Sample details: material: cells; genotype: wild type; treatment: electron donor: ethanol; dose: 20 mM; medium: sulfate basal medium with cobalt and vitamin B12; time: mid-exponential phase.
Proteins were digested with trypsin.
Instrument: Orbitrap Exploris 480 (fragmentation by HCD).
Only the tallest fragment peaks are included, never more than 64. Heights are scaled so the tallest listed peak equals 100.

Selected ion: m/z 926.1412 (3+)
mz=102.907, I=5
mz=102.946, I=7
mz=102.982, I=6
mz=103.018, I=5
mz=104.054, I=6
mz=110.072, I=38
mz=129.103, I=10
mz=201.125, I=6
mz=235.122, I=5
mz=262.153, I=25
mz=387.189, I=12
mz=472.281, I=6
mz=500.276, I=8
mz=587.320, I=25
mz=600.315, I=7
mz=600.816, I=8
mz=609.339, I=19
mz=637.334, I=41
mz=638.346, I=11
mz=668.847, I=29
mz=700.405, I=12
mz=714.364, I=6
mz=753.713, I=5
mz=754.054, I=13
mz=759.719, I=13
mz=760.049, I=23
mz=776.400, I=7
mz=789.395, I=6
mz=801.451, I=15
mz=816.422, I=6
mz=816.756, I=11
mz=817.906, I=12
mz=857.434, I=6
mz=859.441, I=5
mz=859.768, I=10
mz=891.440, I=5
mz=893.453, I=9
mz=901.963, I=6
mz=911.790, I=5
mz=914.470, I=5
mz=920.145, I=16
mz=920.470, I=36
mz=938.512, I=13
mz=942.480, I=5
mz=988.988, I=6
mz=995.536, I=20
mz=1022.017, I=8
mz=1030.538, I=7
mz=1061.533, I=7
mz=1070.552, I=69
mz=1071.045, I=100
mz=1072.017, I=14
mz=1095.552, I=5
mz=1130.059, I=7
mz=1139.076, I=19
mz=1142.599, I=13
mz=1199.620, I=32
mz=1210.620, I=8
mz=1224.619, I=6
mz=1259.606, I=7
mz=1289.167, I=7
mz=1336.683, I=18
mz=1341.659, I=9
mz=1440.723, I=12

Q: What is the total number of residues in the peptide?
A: Length: 25 residues.

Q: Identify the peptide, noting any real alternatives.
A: VTEGIHPETVFMVHGFGHTLPVESR, 0.99

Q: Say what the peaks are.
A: y2 262.153, y5 587.320, y6 700.405, y7 801.451, y8 938.512, y9 995.536, y10 1142.599, y11 1199.620, y11²⁺ 600.315, y12 1336.683, y12²⁺ 668.847, y15²⁺ 857.434, y18²⁺ 1022.017, y19²⁺ 1070.552, y20²⁺ 1139.076, y22³⁺ 816.422, b2 201.125, b4 387.189, b5 500.276, b6 637.334, b11 1210.620, b12 1341.659, b13 1440.723, b14²⁺ 789.395, b15²⁺ 817.906, b16²⁺ 891.440, b20²⁺ 1095.552, y19-H2O²⁺ 1061.533, y20-H2O²⁺ 1130.059, a5 472.281, a6 609.339, p-H2O³⁺ 920.145, p-NH3³⁺ 920.470, HP internal 235.122, immonium M 104.054, immonium H 110.072, y11²⁺+i 600.816, y22³⁺+i 816.756, y19²⁺+i 1071.045